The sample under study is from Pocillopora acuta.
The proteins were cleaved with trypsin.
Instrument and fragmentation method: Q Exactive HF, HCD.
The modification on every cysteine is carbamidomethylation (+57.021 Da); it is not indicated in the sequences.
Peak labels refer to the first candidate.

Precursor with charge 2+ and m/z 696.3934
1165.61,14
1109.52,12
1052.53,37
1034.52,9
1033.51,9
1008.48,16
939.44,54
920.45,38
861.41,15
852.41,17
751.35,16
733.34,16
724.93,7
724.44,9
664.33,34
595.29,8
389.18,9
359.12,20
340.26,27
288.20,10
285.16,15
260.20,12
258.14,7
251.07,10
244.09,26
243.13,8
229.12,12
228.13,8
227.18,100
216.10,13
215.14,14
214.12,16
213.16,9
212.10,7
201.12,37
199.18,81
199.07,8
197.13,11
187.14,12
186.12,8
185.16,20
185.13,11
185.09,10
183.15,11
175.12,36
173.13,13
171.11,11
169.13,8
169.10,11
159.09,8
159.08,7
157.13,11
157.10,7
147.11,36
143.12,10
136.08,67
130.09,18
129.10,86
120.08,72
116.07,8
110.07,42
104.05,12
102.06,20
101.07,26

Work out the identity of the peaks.
147.11 = y1 | 664.33 = y5 | 751.35 = y6 | 852.41 = y7 | 939.44 = y8 | 1052.53 = y9 | 1165.61 = y10 | 227.18 = b2 | 340.26 = b3 | 129.10 = y1-H2O | 130.09 = y1-NH3 | 258.14 = y2-H2O | 1034.52 = y9-H2O | 199.18 = a2 | 389.18 = int PYQ | 101.07 = imm(Q) | 102.06 = imm(E) | 136.08 = imm(Y)

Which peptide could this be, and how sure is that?
- LLIISTSPYQEK, probability 0.99

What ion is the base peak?
The peak at m/z 227.18 belongs to b2, i.e. the first 2 residues (LL), charge 1+.

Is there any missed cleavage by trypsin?
None were missed.